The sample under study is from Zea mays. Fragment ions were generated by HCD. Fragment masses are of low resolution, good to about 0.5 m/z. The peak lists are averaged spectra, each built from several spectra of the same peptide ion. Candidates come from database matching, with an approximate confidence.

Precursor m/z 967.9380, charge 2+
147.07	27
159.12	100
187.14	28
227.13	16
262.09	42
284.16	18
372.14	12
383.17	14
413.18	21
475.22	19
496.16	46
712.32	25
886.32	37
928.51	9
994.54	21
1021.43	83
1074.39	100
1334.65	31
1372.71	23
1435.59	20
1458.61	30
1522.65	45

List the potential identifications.
EPSVSTM(ox)LTSFENSFDK (99%)

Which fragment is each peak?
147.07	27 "y(1)"
159.12	100 "?"
187.14	28 "?"
227.13	16 "b(2)"
262.09	42 "y(2)"
284.16	18 "?"
372.14	12 "?"
383.17	14 "?"
413.18	21 "b(4)"
475.22	19 "?"
496.16	46 "y(4)"
712.32	25 "?"
886.32	37 "y(7)"
928.51	9 "?"
994.54	21 "?"
1021.43	83 "a(10)"
1074.39	100 "y(9)"
1334.65	31 "y(11)"
1372.71	23 "?"
1435.59	20 "y(12)"
1458.61	30 "?"
1522.65	45 "y(13)"

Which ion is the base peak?
m/z 1074.39, ion y(9), the last 9 residues (TSFENSFDK), charge 1+.

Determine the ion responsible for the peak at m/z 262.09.
The annotation at m/z 262.09 is y(2), which stands for the last 2 residues (DK), charge 1+.

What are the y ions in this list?
y1, y2, y4, y7, y9, y11, y12 and y13.

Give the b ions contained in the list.
b2 and b4.